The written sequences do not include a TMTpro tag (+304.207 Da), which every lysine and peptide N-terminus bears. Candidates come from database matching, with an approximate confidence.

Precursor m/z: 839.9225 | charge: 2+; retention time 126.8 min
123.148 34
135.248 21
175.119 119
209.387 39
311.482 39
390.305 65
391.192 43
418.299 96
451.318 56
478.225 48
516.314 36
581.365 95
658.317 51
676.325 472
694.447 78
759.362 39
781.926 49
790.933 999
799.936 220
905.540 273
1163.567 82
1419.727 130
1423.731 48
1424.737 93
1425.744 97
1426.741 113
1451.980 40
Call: LYLQT[+79.9663]PTSSER, near certain
Modified residues: phosphorylation on T5
Elemental formula: C64[13C]7H117N16[15N]2O26P
Theoretical neutral mass: 1677.8300 Da
Precursor mass error: +0.3 ppm
Bonds covered: 7 of 10
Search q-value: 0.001
Organism: Homo sapiens
Observed mass: 1677.830 Da
Order not shown by the fragments: Q4-T5, P6-T7, S9-E10
Assignments: 790.933 = p-98^2+, 676.325 = y(6), 905.540 = b(5)-98, 175.119 = y(1), 418.299 = b(1), 581.365 = b(2), 1163.567 = y(10)-98, 694.447 = b(3), 390.305 = a(1), 658.317 = y(6)-18, 478.225 = y(4), 391.192 = y(3), 759.362 = y(7)-98

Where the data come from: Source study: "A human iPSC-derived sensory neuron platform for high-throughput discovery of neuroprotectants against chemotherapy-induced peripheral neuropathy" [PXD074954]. Organism: Homo sapiens. Conditions of this sample: run type: fraction series; extract: Fe-NTA phosphopeptide enrichment; fraction: 1. The peptides come from proteins digested with trypsin. These are HCD spectra acquired on Orbitrap Ascend.